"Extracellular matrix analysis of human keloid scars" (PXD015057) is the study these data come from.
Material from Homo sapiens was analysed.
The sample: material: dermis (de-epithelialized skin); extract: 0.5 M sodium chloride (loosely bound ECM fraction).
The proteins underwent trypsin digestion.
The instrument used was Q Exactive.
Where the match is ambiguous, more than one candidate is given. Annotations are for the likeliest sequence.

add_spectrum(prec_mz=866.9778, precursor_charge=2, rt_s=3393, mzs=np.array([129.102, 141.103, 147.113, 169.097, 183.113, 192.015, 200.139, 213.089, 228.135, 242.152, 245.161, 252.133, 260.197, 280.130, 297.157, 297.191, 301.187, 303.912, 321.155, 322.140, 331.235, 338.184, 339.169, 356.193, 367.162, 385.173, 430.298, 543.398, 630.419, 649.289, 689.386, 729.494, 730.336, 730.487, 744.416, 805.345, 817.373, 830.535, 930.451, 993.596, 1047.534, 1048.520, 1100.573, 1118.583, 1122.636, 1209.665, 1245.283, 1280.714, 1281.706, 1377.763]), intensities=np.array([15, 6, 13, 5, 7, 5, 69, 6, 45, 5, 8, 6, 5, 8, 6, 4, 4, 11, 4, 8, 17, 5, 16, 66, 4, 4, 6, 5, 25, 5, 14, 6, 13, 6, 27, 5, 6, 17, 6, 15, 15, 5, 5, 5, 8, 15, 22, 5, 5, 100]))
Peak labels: 129.102 y1-18, 141.103 int. PA-28, 147.113 y1, 169.097 int. PA, 200.139 a2, 228.135 b2, 242.152 int. LQ, 260.197 y2, 297.157 int. QPA, 331.235 y3, 338.184 b3-18, 339.169 b3-17, 356.193 b3, 385.173 int. PASE, 430.298 y4, 630.419 y6, 689.386 y13(2+), 729.494 y7, 744.416 y14-18(2+), 830.535 y8, 993.596 y9, 1122.636 y10, 1209.665 y11, 1280.714 y12, 1281.706 y12 M+1, 1377.763 y13
Peptide: NLQPASEYTVSLVAIK (confident)
Formula: C78H129N19O25
Mass error: +0.2 ppm
Matched intensity: 75%
Cleavages seen: 13 of 15
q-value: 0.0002
Taxon: Homo sapiens
Order not fixed by the main ion series: N1-L2, S11-L12